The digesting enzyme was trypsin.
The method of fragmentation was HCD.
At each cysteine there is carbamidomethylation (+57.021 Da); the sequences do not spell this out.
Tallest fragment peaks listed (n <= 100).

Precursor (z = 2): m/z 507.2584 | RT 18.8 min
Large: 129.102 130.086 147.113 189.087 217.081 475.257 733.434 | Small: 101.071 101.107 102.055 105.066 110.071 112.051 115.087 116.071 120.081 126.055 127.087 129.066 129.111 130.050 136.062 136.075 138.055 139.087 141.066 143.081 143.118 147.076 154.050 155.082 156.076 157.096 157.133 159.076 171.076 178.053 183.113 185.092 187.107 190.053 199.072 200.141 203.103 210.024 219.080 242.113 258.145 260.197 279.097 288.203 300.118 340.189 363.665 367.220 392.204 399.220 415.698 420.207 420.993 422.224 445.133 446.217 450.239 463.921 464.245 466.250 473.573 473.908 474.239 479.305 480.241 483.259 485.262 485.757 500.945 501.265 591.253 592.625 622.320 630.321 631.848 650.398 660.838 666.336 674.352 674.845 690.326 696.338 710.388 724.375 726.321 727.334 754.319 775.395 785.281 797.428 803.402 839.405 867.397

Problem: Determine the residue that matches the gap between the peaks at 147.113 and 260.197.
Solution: A difference of 113.084 is observed; it matches leucine or isoleucine (L/I), residue mass 113.084.

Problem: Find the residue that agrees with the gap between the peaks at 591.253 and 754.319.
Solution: A difference of 163.066 is observed; it matches tyrosine (Y), residue mass 163.063.

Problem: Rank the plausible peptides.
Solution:
1) SEM[+15.9949]ARYLK, fairly confident, 95%

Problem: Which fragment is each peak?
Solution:
y1 147.11
y2 260.20
y5 650.40
y6 797.43
y6²⁺ 399.22
b2 217.08
b5 591.25
b6 754.32
b7 867.40
y1-H2O 129.10
y1-NH3 130.09
y6-CH4SO 733.43
y6-CH4SO²⁺ 367.22
b2-H2O 199.07
b3-CH4SO 300.12
b7-CH4SO 803.40
a2 189.09
a6 726.32
a7 839.41
p-CH4SO²⁺ 475.26
imm. K 101.11
imm. E 102.06
imm. Y 136.08

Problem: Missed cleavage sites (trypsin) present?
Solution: 1 skipped, after R5.

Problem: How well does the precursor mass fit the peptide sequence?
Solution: With a calculated m/z of 507.2579, the error comes to +1.1 ppm.